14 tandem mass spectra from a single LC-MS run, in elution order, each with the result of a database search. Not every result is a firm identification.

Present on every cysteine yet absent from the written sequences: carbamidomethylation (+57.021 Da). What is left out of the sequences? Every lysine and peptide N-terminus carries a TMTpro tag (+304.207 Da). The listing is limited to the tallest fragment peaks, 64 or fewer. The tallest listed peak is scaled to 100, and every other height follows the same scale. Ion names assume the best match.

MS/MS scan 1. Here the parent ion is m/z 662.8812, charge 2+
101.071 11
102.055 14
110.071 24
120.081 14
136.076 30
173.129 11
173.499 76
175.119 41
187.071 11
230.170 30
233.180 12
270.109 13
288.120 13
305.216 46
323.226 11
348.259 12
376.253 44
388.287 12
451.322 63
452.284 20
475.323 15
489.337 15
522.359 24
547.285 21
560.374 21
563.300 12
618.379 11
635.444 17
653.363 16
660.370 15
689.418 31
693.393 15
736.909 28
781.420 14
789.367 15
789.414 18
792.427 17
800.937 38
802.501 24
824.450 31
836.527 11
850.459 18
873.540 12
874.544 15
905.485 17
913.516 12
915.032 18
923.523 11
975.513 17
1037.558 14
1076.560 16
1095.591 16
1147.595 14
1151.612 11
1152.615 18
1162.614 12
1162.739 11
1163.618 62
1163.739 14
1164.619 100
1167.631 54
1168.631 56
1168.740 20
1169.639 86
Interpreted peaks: y(1) at 175.12 | b(2) at 475.32 | b(5) at 824.45 | b(6) at 923.52 | b(7) at 1037.56 | imm(E) at 102.06 | imm(Y) at 136.08 | whole tag at 305.22
Proposed sequence: GIGEYVNIR
Estimated confidence: highly likely, 90%
Share of listed intensity explained: 13%
Likely also present: FSNQETSVEIGESVR [z=3] - y(5) at 547.29 | b(3) at 653.36 | y(6) at 660.37 | b(4) at 781.42 | y(7) at 789.41 | y(9) at 975.51 | y(10) at 1076.56

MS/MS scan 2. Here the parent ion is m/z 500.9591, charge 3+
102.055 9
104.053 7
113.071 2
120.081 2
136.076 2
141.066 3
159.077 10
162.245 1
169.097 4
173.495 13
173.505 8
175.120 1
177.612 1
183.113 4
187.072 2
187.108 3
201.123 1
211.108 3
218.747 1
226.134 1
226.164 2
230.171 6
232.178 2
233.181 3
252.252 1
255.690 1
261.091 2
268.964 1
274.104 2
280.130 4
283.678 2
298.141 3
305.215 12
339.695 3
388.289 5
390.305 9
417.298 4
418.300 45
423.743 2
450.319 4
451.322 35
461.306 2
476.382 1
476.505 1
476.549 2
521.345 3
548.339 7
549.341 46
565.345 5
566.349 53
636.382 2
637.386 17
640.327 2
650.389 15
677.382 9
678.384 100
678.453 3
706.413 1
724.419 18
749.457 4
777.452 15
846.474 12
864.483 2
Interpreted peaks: y(1) at 451.32 | y(1)++ at 226.16 | y(2) at 566.35 | y(2)++ at 283.68 | y(3) at 637.39 | y(4) at 724.42 | b(1) at 418.30 | b(2) at 549.34 | b(3) at 678.38 | b(4) at 777.45 | b(5) at 864.48 | y(2)-H2O at 548.34 | y(4)-H2O at 706.41 | b(5)-H2O at 846.47 | a(1) at 390.31 | a(2) at 521.35 | a(3) at 650.39 | a(4) at 749.46 | int. SA-H2O at 141.07 | int. SA at 159.08 | int. VS-H2O at 169.10 | int. AD at 187.07 | int. VS at 187.11 | int. ME at 261.09 | int. SAD at 274.10 | imm(E) at 102.06 | imm(M) at 104.05 | whole tag at 305.22
Proposed sequence: LMEVSADK
Estimated confidence: almost certain, 99%
Share of listed intensity explained: 81%; Protein: Lupus La protein homolog (Ssb, P32067)

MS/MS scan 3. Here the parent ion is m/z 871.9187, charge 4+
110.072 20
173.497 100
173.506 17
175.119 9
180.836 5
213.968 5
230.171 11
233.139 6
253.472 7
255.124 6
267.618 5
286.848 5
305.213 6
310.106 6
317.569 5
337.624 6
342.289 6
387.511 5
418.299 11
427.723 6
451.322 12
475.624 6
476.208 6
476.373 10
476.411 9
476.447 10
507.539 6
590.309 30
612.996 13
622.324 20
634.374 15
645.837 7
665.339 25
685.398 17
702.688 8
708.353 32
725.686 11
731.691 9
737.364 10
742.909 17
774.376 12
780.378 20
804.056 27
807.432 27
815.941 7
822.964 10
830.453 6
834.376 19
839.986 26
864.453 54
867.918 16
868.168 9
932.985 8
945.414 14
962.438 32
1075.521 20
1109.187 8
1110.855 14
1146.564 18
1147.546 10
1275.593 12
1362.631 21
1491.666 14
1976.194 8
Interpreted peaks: y(1) at 175.12 | y(5) at 590.31 | y(7) at 834.38 | y(8) at 962.44 | y(9) at 1075.52 | y(10) at 1146.56 | y(11) at 1275.59 | y(12) at 1362.63 | y(13) at 1491.67 | b(1) at 418.30 | b(3) at 634.37 | b(7)++ at 685.40 | b(8)++ at 742.91 | b(9)++ at 807.43 | b(10)++ at 864.45 | b(11)++ at 932.99 | b(11)+++ at 622.32 | b(12)+++ at 665.34 | b(13)+++ at 708.35 | b(14)+++ at 737.36 | b(15)+++ at 780.38 | b(16)+++ at 804.06 | y(8)-NH3 at 945.41 | imm(H) at 110.07 | whole tag at 305.21
Proposed sequence: LTDTSKDDENHEESEALQEDMLGNR
Estimated confidence: almost certain, 99%
Share of listed intensity explained: 54%; Protein: Cell division cycle and apoptosis regulator protein 1 (Ccar1, Q8CH18)

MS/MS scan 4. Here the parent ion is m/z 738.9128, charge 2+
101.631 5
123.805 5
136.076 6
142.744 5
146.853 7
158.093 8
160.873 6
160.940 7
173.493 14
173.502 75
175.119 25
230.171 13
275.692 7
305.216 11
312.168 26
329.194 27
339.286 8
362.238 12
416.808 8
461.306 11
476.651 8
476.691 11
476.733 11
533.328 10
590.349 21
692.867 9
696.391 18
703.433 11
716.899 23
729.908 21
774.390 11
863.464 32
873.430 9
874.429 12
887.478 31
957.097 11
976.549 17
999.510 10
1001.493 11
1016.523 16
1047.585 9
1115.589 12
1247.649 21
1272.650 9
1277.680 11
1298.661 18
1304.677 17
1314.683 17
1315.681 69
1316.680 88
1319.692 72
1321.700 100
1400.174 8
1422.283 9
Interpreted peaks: y(1) at 175.12 | y(3) at 329.19 | y(7) at 774.39 | y(8) at 887.48 | y(9) at 1016.52 | y(10) at 1115.59 | b(1) at 362.24 | b(2) at 461.31 | b(3) at 590.35 | b(4) at 703.43 | b(5) at 863.46 | b(6) at 976.55 | b(7) at 1047.59 | y(1)-NH3 at 158.09 | y(3)-NH3 at 312.17 | precursor-H2O++ at 729.91 | whole tag at 305.22
Proposed sequence: GVEICIATPGR
Estimated confidence: almost certain, 99%
Share of listed intensity explained: 29%

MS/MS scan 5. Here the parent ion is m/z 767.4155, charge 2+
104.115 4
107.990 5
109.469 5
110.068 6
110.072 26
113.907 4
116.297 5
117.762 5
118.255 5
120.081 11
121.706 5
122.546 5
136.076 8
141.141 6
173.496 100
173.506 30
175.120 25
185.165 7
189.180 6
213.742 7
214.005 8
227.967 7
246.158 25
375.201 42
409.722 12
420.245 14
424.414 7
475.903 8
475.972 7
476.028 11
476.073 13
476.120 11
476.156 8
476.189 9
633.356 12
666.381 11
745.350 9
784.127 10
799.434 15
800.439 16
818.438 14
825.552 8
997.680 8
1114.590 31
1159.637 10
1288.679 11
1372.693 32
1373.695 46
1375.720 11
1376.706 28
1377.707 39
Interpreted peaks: y(1) at 175.12 | y(2) at 246.16 | y(3) at 375.20 | y(10) at 1114.59 | b(1) at 420.25 | b(3) at 633.36 | b(5) at 818.44 | b(8) at 1159.64 | b(9) at 1288.68
Proposed sequence: DNVNALLDEAR
Estimated confidence: almost certain, 99%
Share of listed intensity explained: 24%; Protein: SKA complex subunit 3 (Ska3, Q8C263)

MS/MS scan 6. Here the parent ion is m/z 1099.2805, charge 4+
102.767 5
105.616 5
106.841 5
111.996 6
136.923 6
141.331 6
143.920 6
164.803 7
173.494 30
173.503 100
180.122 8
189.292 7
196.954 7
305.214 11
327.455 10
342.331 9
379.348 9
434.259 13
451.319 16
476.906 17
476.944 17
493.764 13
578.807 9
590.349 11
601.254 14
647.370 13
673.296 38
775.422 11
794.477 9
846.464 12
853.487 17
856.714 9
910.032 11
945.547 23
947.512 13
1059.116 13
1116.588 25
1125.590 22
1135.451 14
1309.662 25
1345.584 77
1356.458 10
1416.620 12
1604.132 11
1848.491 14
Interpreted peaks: y(4) at 601.25 | y(8) at 1135.45 | y(10) at 1345.58 | y(10)++ at 673.30 | y(11) at 1416.62 | b(1) at 434.26 | b(3) at 590.35 | b(4) at 647.37 | b(5) at 775.42 | b(6) at 846.46 | b(7) at 947.51 | b(21)++ at 1125.59 | b(21)-H2O++ at 1116.59 | b(25)-H2O++ at 1309.66 | whole tag at 305.21
Proposed sequence: EVGGQATGSTGGLEPVHPASLPDSSLAASAPLCCTLCHER
Estimated confidence: highly likely, 90%
Share of listed intensity explained: 43%; Protein: Interferon regulatory factor 2-binding protein 2 (Irf2bp2, E9Q1P8)

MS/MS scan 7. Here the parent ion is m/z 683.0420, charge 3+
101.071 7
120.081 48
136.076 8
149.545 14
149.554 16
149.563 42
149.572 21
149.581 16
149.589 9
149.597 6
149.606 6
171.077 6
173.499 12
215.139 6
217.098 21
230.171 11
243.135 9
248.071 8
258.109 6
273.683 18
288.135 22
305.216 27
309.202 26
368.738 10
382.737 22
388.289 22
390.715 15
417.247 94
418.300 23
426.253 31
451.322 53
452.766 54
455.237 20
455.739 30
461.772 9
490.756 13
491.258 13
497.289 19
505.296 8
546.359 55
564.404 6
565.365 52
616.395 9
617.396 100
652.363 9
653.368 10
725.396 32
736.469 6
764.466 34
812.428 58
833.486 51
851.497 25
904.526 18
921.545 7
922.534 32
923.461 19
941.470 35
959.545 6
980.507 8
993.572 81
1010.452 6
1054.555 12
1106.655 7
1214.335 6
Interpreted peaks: y(1) at 451.32 | y(2) at 565.37 | y(3) at 725.40 | y(4) at 812.43 | y(5) at 941.47 | y(6) at 1054.56 | b(1) at 418.30 | b(2) at 546.36 | b(3) at 617.40 | b(4) at 764.47 | b(5) at 851.50 | b(6) at 922.53 | b(7) at 993.57 | b(8) at 1106.66 | y(5)-H2O at 923.46 | b(5)-H2O at 833.49 | b(6)-H2O at 904.53 | a(4) at 736.47 | int. IE-CO at 215.14 | int. IE at 243.14 | int. SC at 248.07 | imm(Q) at 101.07 | imm(F) at 120.08 | whole tag at 305.22
Proposed sequence: LQAFSAAIESCNK
Estimated confidence: almost certain, 99%
Share of listed intensity explained: 54%; Protein: Peptidyl-prolyl cis-trans isomerase FKBP4 (Fkbp4, P30416)

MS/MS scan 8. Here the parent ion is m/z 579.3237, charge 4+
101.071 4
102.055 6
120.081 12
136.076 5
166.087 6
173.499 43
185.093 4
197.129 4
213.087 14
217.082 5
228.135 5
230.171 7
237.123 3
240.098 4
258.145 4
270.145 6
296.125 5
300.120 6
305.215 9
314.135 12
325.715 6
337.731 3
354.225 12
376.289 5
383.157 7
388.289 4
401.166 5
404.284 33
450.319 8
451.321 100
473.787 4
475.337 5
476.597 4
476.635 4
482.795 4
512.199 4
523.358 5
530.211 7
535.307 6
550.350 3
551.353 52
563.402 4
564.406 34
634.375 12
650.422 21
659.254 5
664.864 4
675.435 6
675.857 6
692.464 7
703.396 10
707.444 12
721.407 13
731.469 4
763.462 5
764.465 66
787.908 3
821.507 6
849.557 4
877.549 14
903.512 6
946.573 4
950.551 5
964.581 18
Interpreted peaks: y(1) at 451.32 | y(2) at 564.41 | y(3) at 692.46 | y(4) at 821.51 | y(5) at 950.55 | y(9)++ at 675.86 | b(1) at 404.28 | b(2) at 551.35 | b(3) at 650.42 | b(4) at 707.44 | b(5) at 764.47 | b(6) at 877.55 | b(7) at 964.58 | y(3)-NH3 at 675.44 | b(7)-H2O at 946.57 | a(1) at 376.29 | a(2) at 523.36 | a(6) at 849.56 | int. SP at 185.09 | int. PD at 213.09 | int. DT at 217.08 | int. GGL at 228.14 | int. GLS at 258.15 | int. PDT-H2O at 296.13 | int. SPD at 300.12 | int. PDT at 314.14 | int. SPDT at 401.17 | int. PDTSE at 530.21 | int. PDTSEE at 659.25 | imm(Q) at 101.07 | imm(E) at 102.06 | imm(F) at 120.08 | whole tag at 305.22
Proposed sequence: VFVGGLSPDTSEEQIK
Estimated confidence: almost certain, 99%
Share of listed intensity explained: 70%; Protein: Heterogeneous nuclear ribonucleoprotein D-like (Hnrnpdl, Q9Z130)

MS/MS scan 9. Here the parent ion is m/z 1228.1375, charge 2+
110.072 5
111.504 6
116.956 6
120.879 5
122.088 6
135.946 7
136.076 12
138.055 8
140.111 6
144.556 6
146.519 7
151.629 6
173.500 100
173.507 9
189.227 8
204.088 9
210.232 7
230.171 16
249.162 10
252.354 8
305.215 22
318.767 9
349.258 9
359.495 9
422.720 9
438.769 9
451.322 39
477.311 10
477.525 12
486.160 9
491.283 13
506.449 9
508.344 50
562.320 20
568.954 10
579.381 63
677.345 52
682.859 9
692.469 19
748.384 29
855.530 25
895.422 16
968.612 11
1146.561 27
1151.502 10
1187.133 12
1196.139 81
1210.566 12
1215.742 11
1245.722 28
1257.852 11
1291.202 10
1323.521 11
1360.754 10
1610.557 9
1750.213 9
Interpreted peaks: y(1) at 451.32 | y(2) at 508.34 | y(3) at 579.38 | y(4) at 692.47 | y(5) at 855.53 | y(6) at 968.61 | y(9) at 1245.72 | y(10) at 1360.75 | b(2) at 491.28 | b(3) at 562.32 | b(4) at 677.35 | b(5) at 748.38 | b(6) at 895.42 | b(9) at 1210.57 | b(9)-CH4SO at 1146.56 | precursor-CH4SO++ at 1196.14 | imm(Y) at 136.08 | whole tag at 305.22
Proposed sequence: GEADAM(ox)SLDGGYLYIAGK
Estimated confidence: almost certain, 99%
Share of listed intensity explained: 56%; Protein: Serotransferrin (TF, Q29443)

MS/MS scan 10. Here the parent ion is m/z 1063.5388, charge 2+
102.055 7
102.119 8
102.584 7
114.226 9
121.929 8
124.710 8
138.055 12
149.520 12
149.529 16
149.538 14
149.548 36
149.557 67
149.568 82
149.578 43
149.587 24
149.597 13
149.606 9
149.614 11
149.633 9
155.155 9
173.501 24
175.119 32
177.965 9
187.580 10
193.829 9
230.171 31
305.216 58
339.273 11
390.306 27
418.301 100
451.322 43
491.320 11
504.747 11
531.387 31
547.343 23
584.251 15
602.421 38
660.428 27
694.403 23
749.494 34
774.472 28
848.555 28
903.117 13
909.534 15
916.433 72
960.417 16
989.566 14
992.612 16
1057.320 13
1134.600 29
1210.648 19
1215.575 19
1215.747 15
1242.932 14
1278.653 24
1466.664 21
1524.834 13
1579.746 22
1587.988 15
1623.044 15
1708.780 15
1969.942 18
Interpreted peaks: y(1) at 175.12 | y(9) at 916.43 | y(13) at 1466.66 | y(14) at 1579.75 | y(15) at 1708.78 | b(1) at 418.30 | b(2) at 547.34 | b(3) at 660.43 | b(4) at 774.47 | b(7) at 1210.65 | a(1) at 390.31 | imm(E) at 102.06 | whole tag at 305.22
Proposed sequence: LELNYCIPMGVQGGDR
Estimated confidence: highly likely, 90%
Share of listed intensity explained: 32%; Protein: Sorting and assembly machinery component 50 homolog (Samm50, Q8BGH2)

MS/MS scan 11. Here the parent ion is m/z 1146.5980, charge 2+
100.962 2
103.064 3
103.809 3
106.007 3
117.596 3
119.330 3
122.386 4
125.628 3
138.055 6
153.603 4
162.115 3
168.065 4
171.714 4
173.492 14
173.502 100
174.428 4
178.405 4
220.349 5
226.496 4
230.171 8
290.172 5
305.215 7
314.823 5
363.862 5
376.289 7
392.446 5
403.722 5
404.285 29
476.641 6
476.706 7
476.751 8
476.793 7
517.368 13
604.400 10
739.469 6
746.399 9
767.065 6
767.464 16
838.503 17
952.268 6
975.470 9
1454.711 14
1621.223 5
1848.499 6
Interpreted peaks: y(6) at 746.40 | y(8) at 975.47 | y(13) at 1454.71 | b(1) at 404.29 | b(2) at 517.37 | b(3) at 604.40 | b(4) at 767.46 | b(5) at 838.50 | a(1) at 376.29 | a(4) at 739.47 | whole tag at 305.22
Proposed sequence: VLSYAPGPLDNDMQQLAR
Estimated confidence: highly likely, 90%
Share of listed intensity explained: 35%; Protein: Sepiapterin reductase (Spr, Q64105)

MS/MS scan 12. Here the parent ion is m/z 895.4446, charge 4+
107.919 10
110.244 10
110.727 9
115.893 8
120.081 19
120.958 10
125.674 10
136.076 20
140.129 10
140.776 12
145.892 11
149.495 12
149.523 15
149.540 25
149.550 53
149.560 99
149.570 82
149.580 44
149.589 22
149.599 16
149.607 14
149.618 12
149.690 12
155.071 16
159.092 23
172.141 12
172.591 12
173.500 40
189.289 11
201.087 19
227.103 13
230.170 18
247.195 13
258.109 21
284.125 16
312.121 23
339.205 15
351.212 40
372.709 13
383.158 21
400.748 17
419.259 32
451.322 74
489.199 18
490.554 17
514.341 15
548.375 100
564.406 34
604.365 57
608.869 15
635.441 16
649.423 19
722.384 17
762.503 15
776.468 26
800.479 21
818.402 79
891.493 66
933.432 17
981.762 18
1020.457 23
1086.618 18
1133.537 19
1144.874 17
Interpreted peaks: y(8) at 818.40 | y(9) at 933.43 | y(10) at 1020.46 | y(11) at 1133.54 | b(3) at 604.37 | b(5) at 800.48 | b(8) at 1086.62 | imm(F) at 120.08 | imm(W) at 159.09
Proposed sequence: DALPVASQWGSSLNPFEDVQISDPGATTESR
Estimated confidence: about even, 60%
Could also be: something unlisted [about even, 40%]

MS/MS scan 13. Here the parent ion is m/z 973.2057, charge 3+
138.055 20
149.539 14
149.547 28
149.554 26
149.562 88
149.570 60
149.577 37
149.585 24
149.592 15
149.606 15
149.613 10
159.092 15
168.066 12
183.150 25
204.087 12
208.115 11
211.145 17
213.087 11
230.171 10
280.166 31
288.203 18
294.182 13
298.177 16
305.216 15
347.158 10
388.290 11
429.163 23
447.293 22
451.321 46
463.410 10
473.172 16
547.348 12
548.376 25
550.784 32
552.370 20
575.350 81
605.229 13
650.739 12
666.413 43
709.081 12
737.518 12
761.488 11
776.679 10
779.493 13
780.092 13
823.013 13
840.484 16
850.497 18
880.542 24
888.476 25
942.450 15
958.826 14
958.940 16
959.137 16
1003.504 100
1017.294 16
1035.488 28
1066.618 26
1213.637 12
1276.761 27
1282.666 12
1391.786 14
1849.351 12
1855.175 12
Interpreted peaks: y(2) at 552.37 | y(3) at 666.41 | y(4) at 779.49 | y(5) at 880.54 | y(6) at 1066.62 | y(8) at 1276.76 | y(9) at 1391.79 | b(2) at 447.29 | b(3) at 575.35 | b(6) at 888.48 | b(7) at 1003.50 | b(9) at 1213.64 | y(4)-H2O at 761.49 | b(10)-H2O at 1282.67 | a(3) at 547.35 | int. PLS-H2O at 280.17 | int. PLS at 298.18 | int. PTDD at 429.16 | imm(W) at 159.09 | whole tag at 305.22
Proposed sequence: AAQPTDDPLSLLDPLWTLNKT
Estimated confidence: highly likely, 90%
Share of listed intensity explained: 39%; Protein: Tyrosine-protein phosphatase non-receptor type 23 (Ptpn23, Q6PB44)

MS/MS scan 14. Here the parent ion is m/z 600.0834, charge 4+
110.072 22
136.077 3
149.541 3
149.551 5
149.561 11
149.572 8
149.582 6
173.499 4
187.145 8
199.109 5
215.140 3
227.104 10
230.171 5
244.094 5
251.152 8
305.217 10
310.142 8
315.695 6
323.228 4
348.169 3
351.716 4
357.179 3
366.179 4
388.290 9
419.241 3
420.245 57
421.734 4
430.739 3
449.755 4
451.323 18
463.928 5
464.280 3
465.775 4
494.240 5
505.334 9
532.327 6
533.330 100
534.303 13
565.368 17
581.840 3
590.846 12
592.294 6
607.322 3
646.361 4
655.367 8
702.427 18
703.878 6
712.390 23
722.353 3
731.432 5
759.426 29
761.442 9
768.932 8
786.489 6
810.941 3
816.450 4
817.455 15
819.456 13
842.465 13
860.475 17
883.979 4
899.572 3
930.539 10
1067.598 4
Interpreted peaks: y(1) at 451.32 | y(2) at 565.37 | y(3) at 702.43 | y(3)++ at 351.72 | y(4) at 817.46 | y(5) at 930.54 | y(5)++ at 465.78 | y(6) at 1067.60 | y(6)++ at 534.30 | y(7)++ at 590.85 | y(8)++ at 655.37 | y(9)++ at 712.39 | y(10)++ at 768.93 | y(11)++ at 819.46 | y(12)++ at 883.98 | b(1) at 420.25 | b(2) at 533.33 | b(4) at 759.43 | b(5) at 860.48 | y(7)-H2O++ at 581.84 | y(8)-H2O++ at 646.36 | y(9)-NH3++ at 703.88 | y(11)-NH3++ at 810.94 | b(5)-H2O at 842.47 | a(2) at 505.33 | a(4) at 731.43 | int. TL-CO at 187.15 | int. PE-CO at 199.11 | int. TL at 215.14 | int. PE at 227.10 | int. NE at 244.09 | int. LH at 251.15 | int. LNE at 357.18 | int. HLD at 366.18 | int. NELH at 494.24 | imm(H) at 110.07 | whole tag at 305.22
Proposed sequence: DLPETLNELHLDHNK at M+1
Estimated confidence: highly likely, 90%
Share of listed intensity explained: 78%

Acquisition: Sample from Mus musculus. For digestion, trypsin was used. Peptides were fragmented with HCD and the spectra were recorded on Orbitrap Fusion.